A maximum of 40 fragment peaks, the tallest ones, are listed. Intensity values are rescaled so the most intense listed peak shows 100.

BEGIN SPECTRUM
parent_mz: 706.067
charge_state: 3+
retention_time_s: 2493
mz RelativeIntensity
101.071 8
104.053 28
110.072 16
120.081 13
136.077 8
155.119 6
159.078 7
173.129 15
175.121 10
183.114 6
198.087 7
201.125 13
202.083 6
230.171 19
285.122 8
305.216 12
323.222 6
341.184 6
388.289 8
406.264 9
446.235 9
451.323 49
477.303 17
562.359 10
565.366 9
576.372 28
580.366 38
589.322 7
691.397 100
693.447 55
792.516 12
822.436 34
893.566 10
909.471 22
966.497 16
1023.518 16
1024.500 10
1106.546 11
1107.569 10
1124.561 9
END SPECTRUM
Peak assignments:
| m/z | ion |
|---|---|
| 451.323 | y1 +K[+304.2071] |
| 580.366 | y2 +E |
| 693.447 | y3 +L |
| 792.516 | y4 +V |
| 893.566 | y5 +T |
| 406.264 | b1 +[+304.2071]-T |
| 477.303 | b2 +A |
| 576.372 | b3 +V |
| 691.397 | b4 +D |
| 822.436 | b5 +M |
| 909.471 | b6 +S |
| 966.497 | b7 +G |
| 1023.518 | b8 +G |
| 1124.561 | b9 +T |
| 562.359 | y2-H2O |
| 1106.546 | b9-H2O |
| 159.078 | internal-GT |
| 173.129 | internal-TV-CO |
| 183.114 | internal-TV-H2O |
| 201.125 | internal-TV |
| 202.083 | internal-SGG |
| 104.053 | imm M |
| 305.216 | whole tag |
Peptide candidates:
1. [+304.2071]-TAVDMSGGTVTVLEK[+304.2071] (prob. 99%)
Mods: a TMTpro tag on the N-terminus and a TMTpro tag on K15
Monoisotopic mass: 2115.1743 Da
Observed mass: 2115.179 Da

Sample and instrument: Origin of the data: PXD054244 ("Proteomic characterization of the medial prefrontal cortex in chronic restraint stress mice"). The sample was obtained from Mus musculus. The sample: material: medial prefrontal cortex. Cleavage enzyme: trypsin. Source instrument: Orbitrap Fusion Lumos.